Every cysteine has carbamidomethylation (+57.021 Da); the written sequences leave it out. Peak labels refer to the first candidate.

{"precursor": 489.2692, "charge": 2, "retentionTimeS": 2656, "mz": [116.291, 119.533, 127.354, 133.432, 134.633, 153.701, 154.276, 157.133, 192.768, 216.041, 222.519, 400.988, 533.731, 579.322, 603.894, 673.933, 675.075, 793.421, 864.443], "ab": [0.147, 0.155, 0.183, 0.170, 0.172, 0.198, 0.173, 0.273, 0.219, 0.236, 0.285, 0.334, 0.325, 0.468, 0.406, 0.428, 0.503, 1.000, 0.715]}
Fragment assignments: 579.322: y5 | 793.421: y7 | 864.443: y8 | 157.133: a2
Possible sequences: {"IADVFEVGK": "90%"}
PTMs: none | Molecular formula: C45H72N10O14 | Theoretical neutral mass: 976.5229 Da | Error: +0.9 ppm | Intensity explained: 38% | Backbone bonds with an ion: 3 of 8 | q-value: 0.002 | Stretches of unproven order: D3-V4, F5-K9

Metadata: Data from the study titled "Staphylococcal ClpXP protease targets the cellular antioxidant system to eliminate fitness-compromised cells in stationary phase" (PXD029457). The sample material stems from Staphylococcus aureus. The digest was prepared with trypsin. Recorded on Orbitrap Fusion Lumos.